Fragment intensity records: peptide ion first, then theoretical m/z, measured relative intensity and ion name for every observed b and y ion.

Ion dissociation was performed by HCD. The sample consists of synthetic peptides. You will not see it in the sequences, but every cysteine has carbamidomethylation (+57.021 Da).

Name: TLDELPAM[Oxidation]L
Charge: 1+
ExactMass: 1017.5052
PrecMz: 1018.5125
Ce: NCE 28
x: [215.139, 279.137, 330.166, 350.174, 447.227, 459.209, 560.311, 572.293, 669.345, 740.383, 887.418]
i: [2.5, 12.6, 2.8, 3.1, 100.0, 10.1, 7.2, 4.0, 1.5, 2.3, 13.0]
ion: ["b2", "y2", "b3", "y3", "y4", "b4", "y5", "b5", "b6", "b7", "b8"]

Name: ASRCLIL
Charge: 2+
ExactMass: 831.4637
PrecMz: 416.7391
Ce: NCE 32
x: [132.102, 159.076, 238.108, 245.186, 294.650, 315.178, 475.208, 588.292, 701.376, 761.434]
i: [34.9, 1.8, 3.8, 6.9, 4.7, 13.7, 38.0, 100.0, 30.8, 2.7]
ion: ["y1", "b2", "b4++", "y2", "b5++", "b3", "b4", "b5", "b6", "y6"]

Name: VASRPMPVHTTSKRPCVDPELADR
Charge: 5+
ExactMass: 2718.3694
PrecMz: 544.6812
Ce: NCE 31
x: [171.113, 175.119, 181.095, 237.637, 258.145, 290.146, 350.685, 361.183, 370.200, 474.267, 488.263, 538.787, 603.310, 635.670, 664.325, 674.012, 700.362, 706.363, 749.377, 838.460, 1010.514]
i: [6.3, 28.1, 5.3, 8.5, 3.1, 13.4, 14.2, 84.0, 4.3, 86.4, 13.8, 4.9, 9.4, 10.3, 5.7, 100.0, 19.3, 13.9, 52.8, 12.5, 10.5]
ion: ["b2", "y1", "y3++", "y4++", "b3", "y2", "y6++", "y3", "b7++", "y4", "b9++", "b10++", "y5", "b17+++", "y11++", "b18+++", "y6", "b19+++", "b20+++", "b8", "b18++"]

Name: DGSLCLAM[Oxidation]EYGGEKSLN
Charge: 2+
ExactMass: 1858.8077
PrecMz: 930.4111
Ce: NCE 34
x: [133.061, 173.056, 260.088, 333.177, 373.172, 461.272, 533.202, 590.314, 646.286, 647.336, 704.357, 717.324, 864.384, 867.421, 996.463, 1143.499, 1214.536, 1327.620, 1487.651]
i: [30.9, 16.0, 100.0, 4.0, 24.5, 48.5, 19.9, 12.2, 9.1, 17.4, 40.5, 13.1, 8.2, 32.2, 13.9, 18.6, 19.9, 10.7, 6.3]
ion: ["y1", "b2", "b3", "y3", "b4", "y4", "b5", "y5", "b6", "y6", "y7", "b7", "b16++", "y8", "y9", "y10", "y11", "y12", "y13"]

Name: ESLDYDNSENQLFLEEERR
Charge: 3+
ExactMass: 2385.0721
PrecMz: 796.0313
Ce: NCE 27
x: [175.119, 217.082, 445.193, 667.347, 731.868, 775.384, 832.405, 889.919, 971.451, 1028.964, 1085.506]
i: [7.9, 13.9, 6.9, 15.7, 10.7, 27.3, 51.4, 100.0, 69.7, 70.4, 13.1]
ion: ["y1", "b2", "b4", "y10++", "y11++", "y12++", "y13++", "y14++", "y15++", "y16++", "y17++"]

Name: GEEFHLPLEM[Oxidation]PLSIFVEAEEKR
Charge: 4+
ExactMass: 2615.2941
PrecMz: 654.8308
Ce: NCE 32
x: [175.119, 187.071, 303.214, 316.672, 381.193, 432.257, 473.261, 504.261, 526.756, 560.803, 561.299, 600.241, 604.320, 632.336, 660.862, 709.388, 713.325, 761.379, 782.906, 805.400, 810.378, 847.427, 860.447, 923.462, 1007.516, 1052.505, 1120.600, 1199.540, 1207.632, 1417.769]
i: [28.1, 17.2, 18.6, 10.5, 7.1, 15.2, 15.6, 24.1, 11.8, 8.8, 24.1, 16.3, 50.4, 43.1, 15.0, 100.0, 56.2, 55.3, 13.9, 6.8, 7.5, 16.8, 44.5, 22.2, 56.3, 32.6, 14.8, 9.2, 41.6, 6.8]
ion: ["y1", "b2", "y2", "y5++", "y6++", "y3", "y12+++", "y8++", "b9++", "y9++", "y4", "b5", "y10++", "y5", "y11++", "y12++", "b6", "y6", "y13++", "b14++", "b7", "y14++", "y7", "b8", "y8", "b9", "y9", "b10", "y10", "y12"]